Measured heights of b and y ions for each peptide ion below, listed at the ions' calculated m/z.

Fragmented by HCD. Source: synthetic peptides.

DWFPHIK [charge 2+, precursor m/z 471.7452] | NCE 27
147.113/8 <y1>; 260.197/10 <y2>; 302.114/85 <b2>;
321.192/3 <y5²⁺>; 397.256/39 <y3>; 414.232/5 <y6²⁺>;
449.182/4 <b3>; 494.309/100 <y4>; 546.235/1 <b4>;
641.377/98 <y5>; 683.294/4 <b5>; 796.378/3 <b6>;
827.456/1 <y6>

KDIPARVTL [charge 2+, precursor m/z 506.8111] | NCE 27
132.102/1 <y1>; 233.150/2 <y2>; 244.129/13 <b2>;
328.708/3 <y6²⁺>; 357.213/28 <b3>; 385.250/2 <y7²⁺>;
390.740/1 <b7²⁺>; 441.264/5 <b8²⁺>; 454.266/1 <b4>;
488.319/1 <y4>; 525.303/1 <b5>; 559.356/4 <y5>;
656.409/100 <y6>; 681.404/1 <b6>; 769.493/26 <y7>;
780.473/1 <b7>; 881.520/1 <b8>; 884.520/34 <y8>

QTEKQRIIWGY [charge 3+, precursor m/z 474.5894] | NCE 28
182.081/100 <y1>; 230.114/5 <b2>; 239.103/52 <y2>;
359.156/1 <b3>; 386.209/8 <b6²⁺>; 425.182/9 <y3>;
442.751/12 <b7²⁺>; 499.293/15 <b8²⁺>; 532.306/1 <y8²⁺>;
592.333/9 <b9²⁺>; 596.827/2 <y9²⁺>; 620.844/52 <b10²⁺>;
647.351/4 <y10²⁺>; 884.495/2 <b7>; 997.579/4 <b8>

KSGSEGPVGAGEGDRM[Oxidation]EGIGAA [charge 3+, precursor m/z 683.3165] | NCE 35
161.092/38 <y2>; 216.134/4 <b2>; 218.114/25 <y3>;
322.156/11 <b7²⁺>; 331.198/3 <y4>; 360.188/3 <b4>;
371.690/3 <b8²⁺>; 400.201/12 <b9²⁺>; 435.719/8 <b10²⁺>;
464.230/6 <b11²⁺>; 489.230/14 <b5>; 528.751/3 <b12²⁺>;
546.252/41 <b6>; 643.305/6 <b7>; 692.826/8 <b15²⁺>;
742.373/31 <b8>; 766.344/10 <b16²⁺>; 799.394/36 <b9>;
830.865/17 <b17²⁺>; 859.376/100 <b18²⁺>; 870.432/41 <b10>;
915.918/20 <b19²⁺>; 916.908/5 <y20²⁺>; 927.453/11 <b11>;
935.425/12 <y9>; 944.429/52 <b20²⁺>; 979.947/5 <b21²⁺>;
992.447/7 <y10>; 1056.496/5 <b12>; 1121.489/3 <y11>;
1178.511/3 <y12>

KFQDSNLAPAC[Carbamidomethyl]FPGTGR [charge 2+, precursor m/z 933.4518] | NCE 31
175.119/5 <y1>; 232.140/3 <y2>; 276.171/5 <b2>;
333.188/2 <y3>; 390.210/3 <y4>; 404.229/6 <b3>;
481.729/1 <y9²⁺>; 487.262/24 <y5>; 519.256/10 <b4>;
606.288/3 <b5>; 634.331/9 <y6>; 720.331/4 <b6>;
794.361/6 <y7>; 833.415/7 <b7>; 865.398/5 <y8>;
904.452/11 <b8>; 962.451/100 <y9>; 1033.488/44 <y10>;
1072.542/1 <b10>; 1146.572/13 <y11>; 1260.615/8 <y12>;
1347.647/16 <y13>; 1379.641/2 <b12>; 1462.674/11 <y14>;
1590.733/5 <y15>; 1737.801/5 <y16>

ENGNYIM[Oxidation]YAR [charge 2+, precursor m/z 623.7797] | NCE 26
175.119/14 <y1>; 244.093/11 <b2>; 246.156/19 <y2>;
301.114/2 <b3>; 335.173/2 <y5²⁺>; 409.219/43 <y3>;
415.157/3 <b4>; 416.705/6 <y6²⁺>; 473.726/3 <y7²⁺>;
502.237/3 <y8²⁺>; 556.255/100 <y4>; 559.258/3 <y9²⁺>;
578.221/6 <b5>; 669.339/82 <y5>; 691.305/1 <b6>;
832.402/45 <y6>; 838.340/1 <b7>; 946.445/12 <y7>;
1003.467/35 <y8>; 1117.510/1 <y9>

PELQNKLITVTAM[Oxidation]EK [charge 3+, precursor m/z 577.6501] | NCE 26
147.113/3 <y1>; 227.103/35 <b2>; 276.155/1 <y2>;
298.141/1 <y5²⁺>; 340.187/7 <b3>; 347.676/8 <y6²⁺>;
355.695/7 <b6²⁺>; 412.237/44 <b7²⁺>; 423.191/5 <y3>;
468.245/12 <b4>; 468.779/28 <b8²⁺>; 494.228/16 <y4>;
511.284/4 <y9²⁺>; 519.303/13 <b9²⁺>; 568.837/7 <b10²⁺>;
575.331/2 <y10²⁺>; 582.288/7 <b5>; 595.276/66 <y5>;
619.361/1 <b11²⁺>; 632.352/6 <y11²⁺>; 694.344/42 <y6>;
696.382/10 <y12²⁺>; 710.383/23 <b6>; 752.924/50 <y13²⁺>;
795.392/100 <y7>; 817.445/25 <y14²⁺>; 823.467/27 <b7>;
908.476/43 <y8>; 936.551/11 <b8>; 1021.560/11 <y9>;
1037.599/4 <b9>